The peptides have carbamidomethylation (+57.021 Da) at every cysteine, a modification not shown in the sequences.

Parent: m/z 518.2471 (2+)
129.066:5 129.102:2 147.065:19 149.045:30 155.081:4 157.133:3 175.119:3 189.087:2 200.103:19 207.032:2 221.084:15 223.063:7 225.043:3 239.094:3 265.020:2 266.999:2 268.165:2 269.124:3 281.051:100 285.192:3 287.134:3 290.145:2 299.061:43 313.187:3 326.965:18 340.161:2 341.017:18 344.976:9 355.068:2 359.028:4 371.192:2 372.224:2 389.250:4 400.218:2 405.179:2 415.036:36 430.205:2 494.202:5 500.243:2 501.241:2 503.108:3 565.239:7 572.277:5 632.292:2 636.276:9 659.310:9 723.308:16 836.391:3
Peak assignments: 200.103: b3; 723.308: y7; 659.310: y7-CH4SO; 636.276: y6; 565.239: y5; 129.066: b2; 572.277: y6-CH4SO; 494.202: y4; 285.192: a4; 175.119: y1; 836.391: y8; 313.187: b4; 501.241: y5-CH4SO; 430.205: y4-CH4SO; 400.218: b5; 372.224: a5; 290.145: y2
Proposed peptides:
- GAALSAAGM[Oxidation]DR, probability 0.99
Mods: oxidation on M9
Elemental formula: C40H70N14O16S
Theoretical neutral mass: 1034.4815 Da
Precursor error: -1.8 ppm
Explained intensity: 21%
Cleavages seen: 8 of 10
Order not shown by the fragments: G1-A2, G8-M9

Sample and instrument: Experimental condition: material: biological traces on historical clothing; extract: SDS-PAGE single band, trypsin digest. The protease here was trypsin. Mass spectrometer used: Orbitrap Astral.